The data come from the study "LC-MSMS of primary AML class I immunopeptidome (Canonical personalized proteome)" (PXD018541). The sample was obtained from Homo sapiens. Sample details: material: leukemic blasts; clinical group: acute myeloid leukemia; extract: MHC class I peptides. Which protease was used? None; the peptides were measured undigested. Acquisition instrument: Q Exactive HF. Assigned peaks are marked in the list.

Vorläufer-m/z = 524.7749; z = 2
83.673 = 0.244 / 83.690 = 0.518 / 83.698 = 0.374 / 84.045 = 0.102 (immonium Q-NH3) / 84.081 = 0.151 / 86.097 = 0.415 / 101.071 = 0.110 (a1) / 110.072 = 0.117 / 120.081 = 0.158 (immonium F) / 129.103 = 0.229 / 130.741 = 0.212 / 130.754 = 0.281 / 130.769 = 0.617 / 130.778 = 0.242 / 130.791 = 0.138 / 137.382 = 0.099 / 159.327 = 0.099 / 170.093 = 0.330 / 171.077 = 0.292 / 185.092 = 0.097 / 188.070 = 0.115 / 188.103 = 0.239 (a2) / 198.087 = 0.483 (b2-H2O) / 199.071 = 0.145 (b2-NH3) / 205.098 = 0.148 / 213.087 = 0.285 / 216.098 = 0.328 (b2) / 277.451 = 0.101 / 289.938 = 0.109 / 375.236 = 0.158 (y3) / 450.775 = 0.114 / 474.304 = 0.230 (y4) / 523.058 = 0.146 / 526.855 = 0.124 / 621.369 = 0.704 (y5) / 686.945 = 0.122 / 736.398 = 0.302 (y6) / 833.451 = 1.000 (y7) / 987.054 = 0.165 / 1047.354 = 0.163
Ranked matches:
1) QSPDFVRTV (prob. 99%)
Chemical formula: C46H73N13O15 | Theoretical neutral mass: 1047.5349 Da | Mass error: +0.3 ppm | Bonds covered: 5 of 8 | Source protein: F-box only protein 38 (FBXO38, Q6PIJ6) | Protein positions: 723-731 | Neutral mass: 1047.535 Da